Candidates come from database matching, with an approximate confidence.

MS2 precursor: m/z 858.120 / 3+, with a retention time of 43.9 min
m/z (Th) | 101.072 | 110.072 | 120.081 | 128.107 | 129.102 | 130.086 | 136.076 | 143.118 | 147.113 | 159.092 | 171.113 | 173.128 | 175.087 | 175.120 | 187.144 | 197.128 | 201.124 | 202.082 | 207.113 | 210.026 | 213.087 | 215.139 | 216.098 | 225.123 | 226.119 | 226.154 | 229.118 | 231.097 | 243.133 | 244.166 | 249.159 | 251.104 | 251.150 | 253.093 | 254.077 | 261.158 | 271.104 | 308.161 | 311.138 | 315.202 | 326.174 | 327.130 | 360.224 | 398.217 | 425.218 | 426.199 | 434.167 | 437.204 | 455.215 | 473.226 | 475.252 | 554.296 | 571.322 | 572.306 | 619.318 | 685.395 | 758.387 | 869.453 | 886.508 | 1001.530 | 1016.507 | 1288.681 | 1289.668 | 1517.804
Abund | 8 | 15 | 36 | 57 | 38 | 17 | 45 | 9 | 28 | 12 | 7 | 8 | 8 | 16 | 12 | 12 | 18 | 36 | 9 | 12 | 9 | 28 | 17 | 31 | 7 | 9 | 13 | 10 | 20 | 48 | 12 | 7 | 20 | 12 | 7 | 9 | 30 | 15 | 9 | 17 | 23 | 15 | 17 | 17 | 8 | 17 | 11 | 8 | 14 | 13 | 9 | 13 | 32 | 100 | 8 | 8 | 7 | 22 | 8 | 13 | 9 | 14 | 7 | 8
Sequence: [Acetyl]-ISTEVGITNVDLSTVDKDQSIAPK (90%)
Molecular formula: C110H186N28O42; Calculated monoisotopic mass: 2571.3279 Da; Bonds covered: 8 of 23; Protein match: Dolichyl-diphosphooligosaccharide--protein glycosyltransferase subunit 2 (RPN2, P04844); Position in protein: 369-392; Order not shown by the fragments: I1-S2, T3-E4, V5-L12, S13-V15, K17-I21
Ion assignments: y1+ 147.113, y2+ 244.166, y3+ 315.202, y8+ 886.508, y9+ 1001.530, y12+ 1288.681, b2+ 243.133, b4+ 473.226, y1-H2O+ 129.102, y1-NH3+ 130.086, y2-H2O+ 226.154, y5-H2O++ 249.159, b2-H2O+ 225.123, b3-H2O+ 326.174, b4-H2O+ 455.215, a1+ 128.107, a2+ 215.139, immonium Q 101.072

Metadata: Organism(s): Homo sapiens. Sample details: material: ejaculated spermatozoa. The sample was digested using trypsin. Fragmentation = HCD.